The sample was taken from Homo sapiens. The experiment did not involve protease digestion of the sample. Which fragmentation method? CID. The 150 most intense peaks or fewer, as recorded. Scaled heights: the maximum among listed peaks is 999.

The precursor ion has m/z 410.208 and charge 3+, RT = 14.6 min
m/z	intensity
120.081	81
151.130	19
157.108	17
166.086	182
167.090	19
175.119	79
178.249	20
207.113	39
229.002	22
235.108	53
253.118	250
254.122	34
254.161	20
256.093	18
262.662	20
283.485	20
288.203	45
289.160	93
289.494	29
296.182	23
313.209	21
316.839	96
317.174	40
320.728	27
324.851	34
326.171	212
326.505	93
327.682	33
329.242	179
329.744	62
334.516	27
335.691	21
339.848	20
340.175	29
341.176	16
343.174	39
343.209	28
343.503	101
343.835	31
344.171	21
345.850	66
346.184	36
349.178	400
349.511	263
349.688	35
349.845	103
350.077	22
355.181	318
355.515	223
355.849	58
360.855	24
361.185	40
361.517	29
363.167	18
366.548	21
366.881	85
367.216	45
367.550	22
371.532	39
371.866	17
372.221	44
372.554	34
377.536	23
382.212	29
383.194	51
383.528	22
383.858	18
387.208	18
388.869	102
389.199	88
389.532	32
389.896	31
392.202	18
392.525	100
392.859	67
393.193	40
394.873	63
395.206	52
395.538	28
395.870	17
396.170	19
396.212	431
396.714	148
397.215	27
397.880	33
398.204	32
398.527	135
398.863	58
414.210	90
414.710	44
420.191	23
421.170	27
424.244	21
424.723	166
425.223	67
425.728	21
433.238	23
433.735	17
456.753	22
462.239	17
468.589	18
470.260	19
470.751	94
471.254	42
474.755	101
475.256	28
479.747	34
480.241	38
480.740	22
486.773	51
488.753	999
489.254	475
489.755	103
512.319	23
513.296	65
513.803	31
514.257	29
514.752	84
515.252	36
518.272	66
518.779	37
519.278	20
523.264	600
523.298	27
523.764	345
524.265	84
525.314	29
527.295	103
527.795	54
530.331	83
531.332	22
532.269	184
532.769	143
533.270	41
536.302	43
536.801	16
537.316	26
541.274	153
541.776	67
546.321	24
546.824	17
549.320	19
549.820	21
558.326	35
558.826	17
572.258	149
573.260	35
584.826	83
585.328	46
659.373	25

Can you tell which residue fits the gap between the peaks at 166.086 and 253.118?
The residue matching the gap of 87.032 is serine (S), residue mass 87.032.

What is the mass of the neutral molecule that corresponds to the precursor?
1227.602 Da, which is the difference m/z − 1.00728 multiplied by 3.

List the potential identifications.
- RRGHFHGQSF (very strong, 99%)

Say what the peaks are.
- 120.081: immonium F
- 157.108: b2²⁺
- 166.086: y1
- 167.090: y1 13C
- 235.108: y2-H2O
- 253.118: y2
- 254.122: y2 13C
- 296.182: b2-NH3
- 313.209: b2
- 327.682: b5²⁺
- 363.167: y3-H2O
- 387.208: b6-H2O²⁺
- 396.212: b6²⁺
- 396.714: b6²⁺ 13C
- 397.215: b6²⁺ 13C2
- 420.191: y4-H2O
- 421.170: y4-NH3
- 424.723: b7²⁺
- 425.223: b7²⁺ 13C
- 425.728: b7²⁺ 13C2
- 479.747: b8-H2O²⁺
- 480.241: b8-NH3²⁺
- 480.740: b8-NH3²⁺ 13C
- 488.753: b8²⁺
- 489.254: b8²⁺ 13C
- 489.755: b8²⁺ 13C2
- 523.264: b9-H2O²⁺
- 523.764: b9-H2O²⁺ 13C
- 524.265: b9-H2O²⁺ 13C2
- 532.269: b9²⁺
- 532.769: b9²⁺ 13C
- 533.270: b9²⁺ 13C2

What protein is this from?
Paired immunoglobulin-like type 2 receptor beta (PILRB, Q9UKJ0), residues 72 to 81.